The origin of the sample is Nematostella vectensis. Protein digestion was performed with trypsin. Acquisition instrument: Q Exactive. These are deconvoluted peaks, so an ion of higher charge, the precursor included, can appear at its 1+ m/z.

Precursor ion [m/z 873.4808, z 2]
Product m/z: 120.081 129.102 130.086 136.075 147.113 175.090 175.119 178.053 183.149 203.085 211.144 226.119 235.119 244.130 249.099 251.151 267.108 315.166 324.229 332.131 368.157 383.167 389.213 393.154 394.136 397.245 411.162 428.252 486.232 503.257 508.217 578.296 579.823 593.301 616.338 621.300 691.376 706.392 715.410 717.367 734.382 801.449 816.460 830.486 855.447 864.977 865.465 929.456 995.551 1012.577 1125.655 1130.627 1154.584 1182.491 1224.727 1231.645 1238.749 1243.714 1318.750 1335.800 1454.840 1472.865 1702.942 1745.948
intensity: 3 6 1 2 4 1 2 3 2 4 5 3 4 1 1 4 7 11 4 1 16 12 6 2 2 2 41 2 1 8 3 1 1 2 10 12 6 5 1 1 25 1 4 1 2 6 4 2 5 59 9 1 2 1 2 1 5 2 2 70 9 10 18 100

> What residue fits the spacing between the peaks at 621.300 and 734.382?
The spacing of 113.082 matches leucine or isoleucine (L/I), whose residue mass is 113.084.

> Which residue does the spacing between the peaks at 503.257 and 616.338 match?
Subtraction gives 113.081, which matches the residue mass of leucine or isoleucine (L/I) (113.084).

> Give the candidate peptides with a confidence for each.
[+43.0058]-TEHPLLPVTVINGGQK (confidence 85%) / other (confidence 15%)

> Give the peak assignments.
- 129.102: y1-H2O
- 130.086: y1-NH3
- 147.113: y1
- 183.149: int(PL-CO)
- 211.144: int(PL)
- 235.119: int(HP)
- 249.099: int(EH-H2O)
- 267.108: int(EH)
- 315.166: y3-NH3
- 324.229: int(PLL)
- 383.167: a3
- 389.213: y4
- 393.154: b3-H2O
- 397.245: int(PVTV)
- 411.162: b3
- 428.252: int(TVIN)
- 486.232: y5-NH3
- 503.257: y5
- 508.217: b4
- 593.301: a5
- 616.338: y6
- 621.300: b5
- 706.392: a6
- 715.410: y7
- 734.382: b6
- 801.449: y15(2+)
- 816.460: y8
- 864.977: prec-NH3(2+)
- 995.551: y10-NH3
- 1012.577: y10
- 1125.655: y11
- 1130.627: b10
- 1238.749: y12
- 1243.714: b11
- 1335.800: y13
- 1454.840: y14-H2O
- 1472.865: y14
- 1745.948: prec